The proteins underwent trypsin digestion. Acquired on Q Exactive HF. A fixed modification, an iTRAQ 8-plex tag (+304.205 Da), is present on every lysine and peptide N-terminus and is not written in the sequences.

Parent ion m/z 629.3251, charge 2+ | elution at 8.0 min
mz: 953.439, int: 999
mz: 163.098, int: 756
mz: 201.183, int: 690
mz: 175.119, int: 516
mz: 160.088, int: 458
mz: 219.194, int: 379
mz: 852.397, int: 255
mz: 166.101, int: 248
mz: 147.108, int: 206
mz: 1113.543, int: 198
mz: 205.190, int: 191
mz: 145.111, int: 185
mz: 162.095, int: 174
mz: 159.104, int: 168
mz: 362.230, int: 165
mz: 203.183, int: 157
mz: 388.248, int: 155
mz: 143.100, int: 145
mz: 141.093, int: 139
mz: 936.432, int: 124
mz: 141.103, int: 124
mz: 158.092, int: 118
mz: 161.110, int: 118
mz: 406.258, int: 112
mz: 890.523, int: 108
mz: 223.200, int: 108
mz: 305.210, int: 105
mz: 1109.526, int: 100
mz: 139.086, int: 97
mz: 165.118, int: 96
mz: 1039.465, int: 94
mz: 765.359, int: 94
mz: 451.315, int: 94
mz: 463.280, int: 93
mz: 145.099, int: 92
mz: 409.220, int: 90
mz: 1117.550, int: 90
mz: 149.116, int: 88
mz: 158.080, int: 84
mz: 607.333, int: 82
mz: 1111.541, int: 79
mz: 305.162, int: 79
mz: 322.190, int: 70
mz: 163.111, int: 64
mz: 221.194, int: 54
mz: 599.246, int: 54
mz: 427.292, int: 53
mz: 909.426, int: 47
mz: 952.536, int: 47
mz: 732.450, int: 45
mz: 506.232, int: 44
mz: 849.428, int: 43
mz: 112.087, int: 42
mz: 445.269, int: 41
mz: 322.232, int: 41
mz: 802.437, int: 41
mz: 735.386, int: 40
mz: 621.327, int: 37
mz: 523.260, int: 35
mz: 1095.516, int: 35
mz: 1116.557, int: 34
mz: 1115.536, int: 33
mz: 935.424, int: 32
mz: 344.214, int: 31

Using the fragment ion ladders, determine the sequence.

A neutral mass of 1256.636 Da follows from the precursor at m/z 629.3251 with charge 2+.

y series, C-terminal residue first, counted from water plus a proton (19.018):
y1 175.119: +156.101 = R
y2 322.190: +147.071 = F
y3 409.220: +87.030 = S
y4 523.260: +114.040 = N
y6 765.359: +242.099 = maybe N + Q; order not shown
y7 852.397: +87.038 = S
What is left from the last y ion to MH+: 405.25 = T with the terminal +304.21

b series from the N-terminal end, starting value H+ (1.007):
b1 406.258: +405.251 = T with the terminal +304.21
b3 607.333: +201.075 = maybe N + S; order not shown
b4 735.386: +128.053 = Q
b5 849.428: +114.042 = N
How far from the last b ion to MH+ minus water? 390.20 = a gap of unknown composition

Across the two ladders, b 607.333 to the complement of y 765.359: 114.04 = N

TSNQNSFR matches; calculated mass 1256.642 Da.

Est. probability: 0.99
Fragment matches: 175.12 (y1), 852.40 (y7), 158.09 (y1-17), 406.26 (b1), 305.21 (cleaved tag), 765.36 (y6), 409.22 (y3), 607.33 (b3), 305.16 (y2-17), 322.19 (y2), 506.23 (y4-17), 849.43 (b5), 112.09 (immonium R-17), 735.39 (b4), 523.26 (y4)